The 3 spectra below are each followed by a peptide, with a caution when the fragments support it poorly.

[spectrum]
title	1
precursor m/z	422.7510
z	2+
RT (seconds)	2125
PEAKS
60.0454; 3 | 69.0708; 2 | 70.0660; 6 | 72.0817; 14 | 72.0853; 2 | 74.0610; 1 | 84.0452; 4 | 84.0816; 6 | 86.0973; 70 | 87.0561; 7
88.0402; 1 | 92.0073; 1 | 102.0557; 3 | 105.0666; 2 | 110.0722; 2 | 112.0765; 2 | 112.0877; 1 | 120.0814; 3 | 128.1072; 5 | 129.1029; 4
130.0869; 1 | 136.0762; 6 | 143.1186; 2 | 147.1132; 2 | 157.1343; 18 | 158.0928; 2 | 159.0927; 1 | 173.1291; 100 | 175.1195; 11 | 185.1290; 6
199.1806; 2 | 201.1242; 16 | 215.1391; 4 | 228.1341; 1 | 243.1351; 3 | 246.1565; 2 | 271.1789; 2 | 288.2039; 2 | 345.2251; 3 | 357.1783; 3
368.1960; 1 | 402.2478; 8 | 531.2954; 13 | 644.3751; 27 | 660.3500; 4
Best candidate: not identified

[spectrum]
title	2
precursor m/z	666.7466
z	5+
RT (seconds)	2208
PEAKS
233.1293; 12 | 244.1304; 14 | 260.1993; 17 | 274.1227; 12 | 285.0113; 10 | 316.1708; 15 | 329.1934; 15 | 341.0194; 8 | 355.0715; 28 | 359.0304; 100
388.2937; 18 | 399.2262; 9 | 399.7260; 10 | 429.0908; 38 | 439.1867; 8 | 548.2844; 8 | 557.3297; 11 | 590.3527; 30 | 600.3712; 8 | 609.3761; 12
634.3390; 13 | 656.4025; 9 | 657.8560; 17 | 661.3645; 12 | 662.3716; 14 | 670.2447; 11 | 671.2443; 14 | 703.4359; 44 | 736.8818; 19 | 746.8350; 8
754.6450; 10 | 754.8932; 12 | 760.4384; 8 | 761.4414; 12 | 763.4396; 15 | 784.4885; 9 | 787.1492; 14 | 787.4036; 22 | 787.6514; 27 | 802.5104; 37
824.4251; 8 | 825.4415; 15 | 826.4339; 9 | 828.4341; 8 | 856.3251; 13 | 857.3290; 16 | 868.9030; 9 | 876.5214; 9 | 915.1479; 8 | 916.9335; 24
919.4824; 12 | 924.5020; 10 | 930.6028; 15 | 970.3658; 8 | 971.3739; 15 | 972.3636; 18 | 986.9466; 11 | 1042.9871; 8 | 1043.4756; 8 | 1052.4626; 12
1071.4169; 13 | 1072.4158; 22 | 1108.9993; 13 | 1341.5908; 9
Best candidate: no reliable match

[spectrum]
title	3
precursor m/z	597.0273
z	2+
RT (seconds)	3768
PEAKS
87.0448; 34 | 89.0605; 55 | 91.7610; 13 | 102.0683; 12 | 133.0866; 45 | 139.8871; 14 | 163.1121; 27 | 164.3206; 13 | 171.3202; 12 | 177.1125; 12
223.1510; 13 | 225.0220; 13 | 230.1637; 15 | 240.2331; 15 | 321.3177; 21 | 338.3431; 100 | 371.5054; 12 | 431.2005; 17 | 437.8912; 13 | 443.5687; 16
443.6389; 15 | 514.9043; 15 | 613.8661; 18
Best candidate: not identified

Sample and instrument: Taxon: Homo sapiens. Sample details: material: primary hepatic stellate cells; treatment: recombinant His-tagged TSG-6; time: 2 h; extract: anti-His tag co-immunoprecipitation. Peptides were generated by digestion with trypsin. Fragmentation was carried out by HCD, with Orbitrap Fusion as the instrument.